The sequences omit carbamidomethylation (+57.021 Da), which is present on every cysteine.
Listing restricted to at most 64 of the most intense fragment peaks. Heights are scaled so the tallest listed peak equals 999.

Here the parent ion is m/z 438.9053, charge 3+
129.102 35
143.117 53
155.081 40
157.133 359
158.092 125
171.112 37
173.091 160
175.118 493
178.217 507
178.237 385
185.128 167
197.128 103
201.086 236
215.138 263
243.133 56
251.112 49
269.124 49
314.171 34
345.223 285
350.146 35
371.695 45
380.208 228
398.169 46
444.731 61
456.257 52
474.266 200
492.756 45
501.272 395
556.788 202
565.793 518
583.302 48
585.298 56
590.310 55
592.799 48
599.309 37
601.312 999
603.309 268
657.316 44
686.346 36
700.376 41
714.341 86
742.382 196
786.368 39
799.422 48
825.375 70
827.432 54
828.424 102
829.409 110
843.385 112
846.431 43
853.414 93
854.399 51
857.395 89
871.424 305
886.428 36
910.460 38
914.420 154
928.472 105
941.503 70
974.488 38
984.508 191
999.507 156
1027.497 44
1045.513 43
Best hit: LAELEREEGIR (0.99)
Formula: C55H95N17O20
Error: +0.1 ppm
Intensity explained: 68%
Precursor neutral mass: 1313.694 Da
Explained peaks: internal GI-CO 143.117; a2 157.133; y1-NH3 158.092; internal GI 171.112; internal AE-CO 173.091; y1 175.118; b2 185.128; internal AE 201.086; internal EL-CO 215.138; internal EL 243.133; b3 314.171; y3 345.223; y6-NH3²⁺ 371.695; y6²⁺ 380.208; y7²⁺ 444.731; y4-H2O 456.257; y4 474.266; y8-NH3²⁺ 492.756; y8²⁺ 501.272; y9-H2O²⁺ 556.788; y9²⁺ 565.793; y5-H2O 585.298; y10-NH3²⁺ 592.799; y10²⁺ 601.312; y5 603.309; y6-NH3 742.382; y7-NH3 871.424; y8-NH3 984.508; a9 999.507; b9 1027.497

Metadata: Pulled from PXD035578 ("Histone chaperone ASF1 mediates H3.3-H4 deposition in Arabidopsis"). The sample material stems from Arabidopsis thaliana. Protease: trypsin. MS/MS fragmentation: HCD.